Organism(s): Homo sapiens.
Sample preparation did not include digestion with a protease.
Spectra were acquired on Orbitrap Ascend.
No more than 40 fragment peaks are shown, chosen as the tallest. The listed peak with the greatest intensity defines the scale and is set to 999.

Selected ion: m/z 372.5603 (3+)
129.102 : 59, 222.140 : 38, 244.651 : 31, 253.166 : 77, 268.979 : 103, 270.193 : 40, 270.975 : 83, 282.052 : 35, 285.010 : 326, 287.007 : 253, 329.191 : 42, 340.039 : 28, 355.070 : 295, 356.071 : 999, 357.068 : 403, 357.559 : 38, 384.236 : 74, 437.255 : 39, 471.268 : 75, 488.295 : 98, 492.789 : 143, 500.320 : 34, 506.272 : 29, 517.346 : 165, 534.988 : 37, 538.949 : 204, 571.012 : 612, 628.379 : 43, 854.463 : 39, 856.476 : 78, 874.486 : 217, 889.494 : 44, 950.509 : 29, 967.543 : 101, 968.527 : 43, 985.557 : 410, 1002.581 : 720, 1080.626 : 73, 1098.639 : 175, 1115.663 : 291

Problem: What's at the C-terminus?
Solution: Leucine or isoleucine, written L/I.

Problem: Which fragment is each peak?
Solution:
ion	m/z
y4	517.346
y8	1002.581
b2	270.193
b3	384.236
b4	471.268
b7	856.476
b8 2+	492.789
y4-NH3	500.320
y5-NH3	628.379
y8-NH3	985.557
b2-NH3	253.166
b8-NH3	967.543
prec	1115.663

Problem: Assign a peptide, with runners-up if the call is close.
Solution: IRNSQTRKI (99%)

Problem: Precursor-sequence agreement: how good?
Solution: m/z (calc) = 372.5596; error = +1.8 ppm.